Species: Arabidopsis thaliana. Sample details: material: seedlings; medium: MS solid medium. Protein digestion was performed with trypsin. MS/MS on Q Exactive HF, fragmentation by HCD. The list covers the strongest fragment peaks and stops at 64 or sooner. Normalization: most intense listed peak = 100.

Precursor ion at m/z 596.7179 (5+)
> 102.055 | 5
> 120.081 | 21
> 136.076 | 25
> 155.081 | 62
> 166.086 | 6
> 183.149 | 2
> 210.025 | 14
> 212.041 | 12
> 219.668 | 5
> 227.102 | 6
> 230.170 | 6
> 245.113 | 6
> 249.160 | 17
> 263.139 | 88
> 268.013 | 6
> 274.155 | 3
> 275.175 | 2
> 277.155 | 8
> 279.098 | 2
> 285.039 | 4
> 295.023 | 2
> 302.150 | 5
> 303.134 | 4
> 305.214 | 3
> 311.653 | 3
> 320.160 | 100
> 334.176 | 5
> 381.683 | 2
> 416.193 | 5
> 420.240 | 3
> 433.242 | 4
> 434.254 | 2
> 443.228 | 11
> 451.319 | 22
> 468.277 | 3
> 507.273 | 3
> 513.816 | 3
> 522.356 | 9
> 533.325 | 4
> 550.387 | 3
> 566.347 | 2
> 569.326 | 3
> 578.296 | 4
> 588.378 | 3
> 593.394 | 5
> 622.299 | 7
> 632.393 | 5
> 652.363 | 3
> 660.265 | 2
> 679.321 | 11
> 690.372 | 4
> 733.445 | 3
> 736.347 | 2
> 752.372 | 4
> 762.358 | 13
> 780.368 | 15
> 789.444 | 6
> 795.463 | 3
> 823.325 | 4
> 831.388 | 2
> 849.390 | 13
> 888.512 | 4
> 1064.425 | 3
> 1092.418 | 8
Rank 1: [+304.2071]-DIVYM[+15.9949]QSAEPLAGEEPEVLHK[+304.2071] (90%)
Monoisotopic mass: 2978.5556 Da | Neutral mass: 2978.553 Da
Annotation: Imm-Y at 136.076, y1+ at 451.319, b3+ at 632.393, Imm-E at 102.055, b2+ at 533.325, y2+ at 588.378, b4+ at 795.463, b1+ at 420.240, y7-H2O++ at 569.326, cleaved tag at 305.214, y6++ at 513.816